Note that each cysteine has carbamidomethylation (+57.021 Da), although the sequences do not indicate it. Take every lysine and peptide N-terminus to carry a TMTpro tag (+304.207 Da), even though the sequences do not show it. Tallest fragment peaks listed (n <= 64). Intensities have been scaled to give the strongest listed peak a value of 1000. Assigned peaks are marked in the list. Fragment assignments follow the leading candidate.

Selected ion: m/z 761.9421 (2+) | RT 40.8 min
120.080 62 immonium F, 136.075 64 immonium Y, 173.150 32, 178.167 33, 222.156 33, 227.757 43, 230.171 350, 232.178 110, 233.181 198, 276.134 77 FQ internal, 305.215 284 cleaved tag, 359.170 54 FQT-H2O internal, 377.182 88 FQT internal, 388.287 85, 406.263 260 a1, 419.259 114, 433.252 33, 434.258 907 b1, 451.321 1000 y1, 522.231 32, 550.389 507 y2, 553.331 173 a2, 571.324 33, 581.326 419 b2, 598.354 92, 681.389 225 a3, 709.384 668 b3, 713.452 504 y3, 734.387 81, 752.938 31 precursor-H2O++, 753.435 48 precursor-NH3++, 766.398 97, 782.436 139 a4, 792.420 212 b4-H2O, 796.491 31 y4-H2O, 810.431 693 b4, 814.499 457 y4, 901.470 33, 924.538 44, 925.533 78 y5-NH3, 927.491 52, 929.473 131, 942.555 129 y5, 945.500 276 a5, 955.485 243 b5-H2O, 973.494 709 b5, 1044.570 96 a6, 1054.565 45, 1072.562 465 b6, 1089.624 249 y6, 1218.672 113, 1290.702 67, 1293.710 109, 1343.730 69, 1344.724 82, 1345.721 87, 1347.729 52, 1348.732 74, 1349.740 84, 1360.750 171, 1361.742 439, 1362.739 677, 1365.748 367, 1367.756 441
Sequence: EFQTYVK
How sure: secure
Competing matches: nothing close
PTMs: only the fixed ones
Formula: C59[13C]14H113N11[15N]4O19
Calculated mass: 1521.8688 Da
Matched intensity: 67%
Backbone bonds with an ion: 6 of 6
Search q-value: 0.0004
Protein match: AP-3 complex subunit beta-1 (AP3B1, O00203)
Protein positions: 408-414
Protein's organism: Homo sapiens
Observed mass: 1521.870 Da
Order taken from the database: none

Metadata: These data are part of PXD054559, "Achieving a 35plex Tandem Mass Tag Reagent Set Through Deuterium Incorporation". The origin of the sample is Homo sapiens. Cell lysis in 8 M urea/EPPS, reduction (TCEP), alkylation (iodoacetamide), chloroform-methanol precipitation, Lys-C/trypsin digestion, TMTpro/TMTproD labelling with bridge channel, pooling, Sep-Pak desalting; Orbitrap Exploris 480 / Eclipse LC-MS/MS. Recorded for this sample: material: cells. Digestion of the proteins employed trypsin. Note that fragmentation was by HCD.